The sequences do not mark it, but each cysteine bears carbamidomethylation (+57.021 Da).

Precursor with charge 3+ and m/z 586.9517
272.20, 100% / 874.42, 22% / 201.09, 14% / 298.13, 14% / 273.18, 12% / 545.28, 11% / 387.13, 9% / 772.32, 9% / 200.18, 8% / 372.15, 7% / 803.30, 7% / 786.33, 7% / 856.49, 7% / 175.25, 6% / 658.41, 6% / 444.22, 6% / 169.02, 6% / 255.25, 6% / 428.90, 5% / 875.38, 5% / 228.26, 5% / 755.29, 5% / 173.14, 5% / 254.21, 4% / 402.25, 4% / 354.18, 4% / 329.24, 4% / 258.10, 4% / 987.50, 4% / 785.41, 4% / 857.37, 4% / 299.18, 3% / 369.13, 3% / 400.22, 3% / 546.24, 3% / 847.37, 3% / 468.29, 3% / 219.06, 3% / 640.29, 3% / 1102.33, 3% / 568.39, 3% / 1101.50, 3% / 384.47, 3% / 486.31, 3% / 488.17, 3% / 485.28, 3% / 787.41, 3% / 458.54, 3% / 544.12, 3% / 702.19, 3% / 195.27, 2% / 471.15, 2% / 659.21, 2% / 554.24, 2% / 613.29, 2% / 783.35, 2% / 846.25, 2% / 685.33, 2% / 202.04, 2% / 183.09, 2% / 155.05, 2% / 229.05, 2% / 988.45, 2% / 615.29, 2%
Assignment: AYHGGTDTAINLTGDPR 99%
Modifications: none
Precursor mass error: -0.0 ppm
Bonds covered: 12 of 16
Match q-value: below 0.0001
Residues whose order the peaks leave open: A1-H3, T6-D7
Assignments: y2 272.20, b9 874.42, y5 545.28, y3 387.13, y7 772.32, b3 372.15, b8 803.30, y1 175.25, y4 444.22, b9+i 875.38, b8²⁺ 402.25, b3-H2O 354.18, b10 987.50, y5+i 546.24, b5-H2O 468.29, y6-H2O 640.29, b11 1101.50, b5 486.31, b7 702.19, b10+i 988.45

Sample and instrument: Organism(s): Mycolicibacterium smegmatis. The proteins underwent trypsin digestion. Instrument: Orbitrap Fusion. Fragment m/z values are accurate only to about 0.5.